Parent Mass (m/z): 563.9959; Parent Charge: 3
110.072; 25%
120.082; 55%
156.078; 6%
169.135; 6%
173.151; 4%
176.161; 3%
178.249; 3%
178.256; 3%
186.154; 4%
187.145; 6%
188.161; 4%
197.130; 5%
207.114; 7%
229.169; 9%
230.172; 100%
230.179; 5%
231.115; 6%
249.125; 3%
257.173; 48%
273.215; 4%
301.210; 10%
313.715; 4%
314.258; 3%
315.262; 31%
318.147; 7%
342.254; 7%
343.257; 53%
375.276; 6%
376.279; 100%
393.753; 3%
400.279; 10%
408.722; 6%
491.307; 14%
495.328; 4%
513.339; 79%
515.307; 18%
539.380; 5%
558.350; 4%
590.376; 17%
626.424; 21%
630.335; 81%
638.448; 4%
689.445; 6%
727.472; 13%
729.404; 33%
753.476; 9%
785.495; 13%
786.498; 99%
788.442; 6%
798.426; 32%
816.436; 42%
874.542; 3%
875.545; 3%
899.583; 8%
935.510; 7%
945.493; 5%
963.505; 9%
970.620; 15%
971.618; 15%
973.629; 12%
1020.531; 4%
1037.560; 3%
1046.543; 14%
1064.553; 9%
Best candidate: (tmt)-AVDDVSFTIHK(tmt)
Match confidence: 99%
Modifications: a TMT 6/10/11-plex tag on the N-terminus and a TMT 6/10/11-plex tag on K11; Calculated mass: 1688.9503 Da; Share of listed intensity explained: 64%; Backbone bonds with an ion: 10 of 10; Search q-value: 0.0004; Organism: Desulfitobacterium hafniense; Stretches of unproven order: none
Fragment ions:
376.28  y1
513.34  y2
257.17  y2²⁺
626.42  y3
313.72  y3²⁺
727.47  y4
874.54  y5
301.21  b1
400.28  b2
515.31  b3
630.34  b4
729.40  b5
816.44  b6
963.51  b7
1064.55  b8
495.33  y2-H2O
798.43  b6-H2O
945.49  b7-H2O
1046.54  b8-H2O
273.22  a1
788.44  a6
935.51  a7
231.12  int(FT-H2O)
249.13  int(FT)
110.07  H immonium
120.08  F immonium
230.17  intact tag
875.55  y5 iso1

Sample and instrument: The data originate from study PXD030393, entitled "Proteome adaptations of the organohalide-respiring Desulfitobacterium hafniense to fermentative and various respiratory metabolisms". The biological source of the sample is Desulfitobacterium hafniense DCB-2. Experimental condition: strain: DCB-2; material: cells; extract: OFF-Gel peptide fraction; fraction: 04. Proteins were cut into peptides with trypsin. The measurements used Orbitrap Fusion Lumos as the mass spectrometer and HCD for fragmentation.